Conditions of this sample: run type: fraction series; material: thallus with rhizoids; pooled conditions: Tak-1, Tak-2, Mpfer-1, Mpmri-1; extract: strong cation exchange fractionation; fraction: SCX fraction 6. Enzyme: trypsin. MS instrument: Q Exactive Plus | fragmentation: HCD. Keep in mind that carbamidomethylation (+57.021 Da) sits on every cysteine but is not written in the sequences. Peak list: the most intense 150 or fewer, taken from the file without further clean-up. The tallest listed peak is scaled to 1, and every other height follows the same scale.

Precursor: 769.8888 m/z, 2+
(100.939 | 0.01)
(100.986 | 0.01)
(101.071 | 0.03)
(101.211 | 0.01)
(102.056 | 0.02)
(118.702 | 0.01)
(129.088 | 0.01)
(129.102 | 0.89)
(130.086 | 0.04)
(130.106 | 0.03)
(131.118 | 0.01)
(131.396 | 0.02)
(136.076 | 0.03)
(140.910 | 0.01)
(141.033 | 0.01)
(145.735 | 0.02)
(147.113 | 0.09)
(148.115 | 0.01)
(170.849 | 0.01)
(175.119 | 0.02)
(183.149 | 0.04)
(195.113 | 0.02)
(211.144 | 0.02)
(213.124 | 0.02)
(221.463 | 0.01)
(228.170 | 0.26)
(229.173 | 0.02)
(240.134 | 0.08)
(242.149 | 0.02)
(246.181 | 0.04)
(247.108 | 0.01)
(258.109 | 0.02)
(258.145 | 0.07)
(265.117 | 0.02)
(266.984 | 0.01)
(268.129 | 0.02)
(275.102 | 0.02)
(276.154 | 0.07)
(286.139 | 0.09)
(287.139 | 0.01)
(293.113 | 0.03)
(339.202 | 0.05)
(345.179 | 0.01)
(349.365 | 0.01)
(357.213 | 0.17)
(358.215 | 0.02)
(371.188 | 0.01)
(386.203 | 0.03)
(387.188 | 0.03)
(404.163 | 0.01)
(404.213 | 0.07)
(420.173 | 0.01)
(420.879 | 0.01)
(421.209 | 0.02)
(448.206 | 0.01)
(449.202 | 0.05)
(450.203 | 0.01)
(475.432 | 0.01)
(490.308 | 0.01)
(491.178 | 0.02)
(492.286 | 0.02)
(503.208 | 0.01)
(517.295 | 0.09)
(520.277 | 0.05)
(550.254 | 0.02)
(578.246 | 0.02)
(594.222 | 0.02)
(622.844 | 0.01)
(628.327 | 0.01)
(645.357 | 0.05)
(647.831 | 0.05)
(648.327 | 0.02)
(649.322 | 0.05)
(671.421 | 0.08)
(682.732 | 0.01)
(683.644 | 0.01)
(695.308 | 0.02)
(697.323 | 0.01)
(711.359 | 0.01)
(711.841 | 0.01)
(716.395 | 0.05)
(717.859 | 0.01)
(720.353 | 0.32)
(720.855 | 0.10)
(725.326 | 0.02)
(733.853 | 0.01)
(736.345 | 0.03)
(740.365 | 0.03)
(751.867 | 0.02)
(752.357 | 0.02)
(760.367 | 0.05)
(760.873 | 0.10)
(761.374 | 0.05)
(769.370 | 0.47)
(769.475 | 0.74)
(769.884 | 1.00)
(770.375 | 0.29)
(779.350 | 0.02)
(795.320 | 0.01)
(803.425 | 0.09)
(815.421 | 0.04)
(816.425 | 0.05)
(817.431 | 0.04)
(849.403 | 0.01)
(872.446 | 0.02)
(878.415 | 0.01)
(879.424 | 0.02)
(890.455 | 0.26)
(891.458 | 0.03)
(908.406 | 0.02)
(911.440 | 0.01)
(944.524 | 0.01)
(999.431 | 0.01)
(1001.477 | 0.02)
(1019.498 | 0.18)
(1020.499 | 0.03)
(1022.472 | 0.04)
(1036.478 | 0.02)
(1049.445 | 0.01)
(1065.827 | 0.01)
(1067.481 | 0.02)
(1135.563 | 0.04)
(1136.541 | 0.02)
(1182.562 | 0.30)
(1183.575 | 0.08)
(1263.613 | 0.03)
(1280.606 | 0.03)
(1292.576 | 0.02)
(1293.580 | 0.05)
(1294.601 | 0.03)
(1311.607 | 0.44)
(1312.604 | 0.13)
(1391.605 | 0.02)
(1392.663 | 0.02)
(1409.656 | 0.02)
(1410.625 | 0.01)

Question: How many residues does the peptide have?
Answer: The peptide has 13 residues.

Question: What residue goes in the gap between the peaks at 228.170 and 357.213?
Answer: The two peaks differ by 129.043; this matches glutamate (E), residue mass 129.043.

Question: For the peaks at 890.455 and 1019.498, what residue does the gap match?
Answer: That is a gap of 129.043, so it matches glutamate (E) (residue mass 129.043).

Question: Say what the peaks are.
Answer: 147.113 = y1; 276.154 = y2; 404.213 = y3; 517.295 = y4; 645.357 = y5; 716.395 = y6; 803.425 = y7; 890.455 = y8; 1019.498 = y9; 1182.562 = y10; 1311.607 = y11; 720.353 = y12^2+; 228.170 = b2; 357.213 = b3; 520.277 = b4; 649.322 = b5; 736.345 = b6; 1022.472 = b9; 1135.563 = b10; 1263.613 = b11; 1392.663 = b12; 129.102 = y1-H2O; 130.086 = y1-NH3; 258.145 = y2-H2O; 386.203 = y3-H2O; 387.188 = y3-NH3; 628.327 = y5-NH3; 872.446 = y8-H2O; 1001.477 = y9-H2O; 1293.580 = y11-H2O; 711.841 = y12-NH3^2+; 211.144 = b2-NH3; 339.202 = b3-H2O; 760.873 = p-H2O^2+; 769.884 = p^2+; 242.149 = int(QL); 258.109 = int(QE); 265.117 = int(EY-CO); 275.102 = int(EY-H2O); 293.113 = int(EY); 421.209 = int(KEY); 550.254 = int(KEYE); 101.071 = Imm-Q; 102.056 = Imm-E; 136.076 = Imm-Y; 130.106 = y1-H2O M+1; 148.115 = y1 M+1; 229.173 = b2 M+1; 358.215 = b3 M+1; 720.855 = y12^2+ M+1; 761.374 = p-H2O^2+ M+1; 891.458 = y8 M+1; 1020.499 = y9 M+1; 1183.575 = y10 M+1; 1312.604 = y11 M+1

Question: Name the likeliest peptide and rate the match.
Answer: {"VKEYESSAQLQEK": 0.99}